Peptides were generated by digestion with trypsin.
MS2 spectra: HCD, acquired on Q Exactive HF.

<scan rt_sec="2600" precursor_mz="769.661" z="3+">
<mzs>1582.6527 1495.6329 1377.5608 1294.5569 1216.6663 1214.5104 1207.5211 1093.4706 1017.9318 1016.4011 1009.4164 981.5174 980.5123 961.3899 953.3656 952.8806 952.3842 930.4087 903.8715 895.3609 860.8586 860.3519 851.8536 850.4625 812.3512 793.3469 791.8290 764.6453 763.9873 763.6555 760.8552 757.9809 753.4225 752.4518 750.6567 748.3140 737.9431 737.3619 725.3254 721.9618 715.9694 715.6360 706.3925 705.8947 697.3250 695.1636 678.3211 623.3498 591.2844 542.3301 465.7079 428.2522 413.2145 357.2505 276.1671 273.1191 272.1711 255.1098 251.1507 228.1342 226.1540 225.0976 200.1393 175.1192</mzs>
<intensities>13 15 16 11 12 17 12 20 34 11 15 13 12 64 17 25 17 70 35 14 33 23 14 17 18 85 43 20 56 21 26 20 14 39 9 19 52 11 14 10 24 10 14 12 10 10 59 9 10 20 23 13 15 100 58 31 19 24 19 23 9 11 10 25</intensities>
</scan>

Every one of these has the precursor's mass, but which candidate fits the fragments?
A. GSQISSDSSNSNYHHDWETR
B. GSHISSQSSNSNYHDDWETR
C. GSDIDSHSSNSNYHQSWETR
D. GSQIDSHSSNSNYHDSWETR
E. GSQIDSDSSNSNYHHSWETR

Option D. Counting the matched b and y ions gives 7 for A, 5 for B, 5 for C, 24 for D and 10 for E.

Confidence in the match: secure, 99%
What each peak is: y1 175.1192 | int. SH 225.0976 | b3-H2O 255.1098 | b3 273.1191 | y2 276.1671 | y7^2 465.7079 | y4 591.2844 | y5 678.3211 | a7 697.3250 | b7 725.3254 | y12^2 748.3140 | y19^3 750.6567 | precursor-H2O^3 763.6555 | precursor-NH3^3 763.9873 | y13^2 791.8290 | y6 793.3469 | b8 812.3512 | y14-NH3^2 851.8536 | y14^2 860.3519 | y14^2 M+1 860.8586 | y15-NH3^2 895.3609 | y15^2 903.8715 | y7 930.4087 | y16-H2O^2 952.3842 | y16-NH3^2 952.8806 | y16^2 961.3899 | y17-NH3^2 1009.4164 | b18^2 1016.4011 | y17^2 1017.9318 | y8 1093.4706 | y9 1207.5211 | b12 1214.5104 | y10 1294.5569 | b13 1377.5608 | y12 1495.6329 | y13 1582.6527